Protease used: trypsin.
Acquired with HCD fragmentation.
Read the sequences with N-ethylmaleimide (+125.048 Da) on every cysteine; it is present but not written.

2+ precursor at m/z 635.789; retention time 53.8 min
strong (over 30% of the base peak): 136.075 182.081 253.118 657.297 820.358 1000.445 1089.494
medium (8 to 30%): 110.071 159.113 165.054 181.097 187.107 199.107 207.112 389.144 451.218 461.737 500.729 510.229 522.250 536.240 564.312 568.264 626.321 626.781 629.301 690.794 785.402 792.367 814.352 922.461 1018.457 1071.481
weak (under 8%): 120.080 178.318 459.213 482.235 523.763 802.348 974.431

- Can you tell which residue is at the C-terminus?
  Tyrosine (Y)

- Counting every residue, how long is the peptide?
  It contains 11 residues.

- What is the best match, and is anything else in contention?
  * SVDAHFYPTAY | 99%

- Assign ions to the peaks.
  immonium H at 110.071; immonium F at 120.080; immonium Y at 136.075; a2 at 159.113; internal PT-H2O at 181.097; y1 at 182.081; b2 at 187.107; internal PT at 199.107; y2 at 253.118; y4 at 451.218; b8++ at 459.213; a5 at 482.235; b9-H2O++ at 500.729; b5 at 510.229; parent-H2O++ at 626.781; a6 at 629.301; b6 at 657.297; a7 at 792.367; b7-H2O at 802.348; b7 at 820.358; b9-H2O at 1000.445; b9 at 1018.457; b10-H2O at 1071.481; b10 at 1089.494

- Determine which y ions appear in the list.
  y1, y2 and y4.